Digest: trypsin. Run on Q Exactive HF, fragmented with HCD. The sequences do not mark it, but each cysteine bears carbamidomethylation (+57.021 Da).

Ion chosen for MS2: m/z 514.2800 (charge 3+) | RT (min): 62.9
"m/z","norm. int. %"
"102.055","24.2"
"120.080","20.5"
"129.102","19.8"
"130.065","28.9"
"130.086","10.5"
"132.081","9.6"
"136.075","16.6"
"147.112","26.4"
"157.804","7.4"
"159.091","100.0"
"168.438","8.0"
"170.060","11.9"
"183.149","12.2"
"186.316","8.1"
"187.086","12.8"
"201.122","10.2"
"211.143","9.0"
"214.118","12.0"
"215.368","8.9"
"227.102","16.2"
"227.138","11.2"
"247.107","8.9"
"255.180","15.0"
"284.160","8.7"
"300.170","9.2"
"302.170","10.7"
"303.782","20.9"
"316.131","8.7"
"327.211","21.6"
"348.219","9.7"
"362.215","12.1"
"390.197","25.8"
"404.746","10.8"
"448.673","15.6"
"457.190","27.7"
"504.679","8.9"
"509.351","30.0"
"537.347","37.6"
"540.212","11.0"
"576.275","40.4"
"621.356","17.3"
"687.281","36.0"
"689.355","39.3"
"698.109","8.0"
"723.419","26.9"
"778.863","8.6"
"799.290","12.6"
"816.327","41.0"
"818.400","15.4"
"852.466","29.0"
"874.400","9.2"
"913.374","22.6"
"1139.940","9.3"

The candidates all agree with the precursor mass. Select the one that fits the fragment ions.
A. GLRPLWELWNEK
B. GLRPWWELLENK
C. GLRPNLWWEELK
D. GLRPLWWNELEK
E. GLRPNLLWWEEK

A; GLRPLWELWNEK.

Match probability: 0.99
What each peak is: Imm-E 102.055; y1-H2O 129.102; y2-NH3(2+) 130.065; y1-NH3 130.086; y1 147.112; Imm-W 159.091; y3-NH3(2+) 187.086; b3 327.211; b6(2+) 362.215; y3 390.197; a5 509.351; b5 537.347; y4 576.275; y5 689.355; b6 723.419; y6 818.400; b7 852.466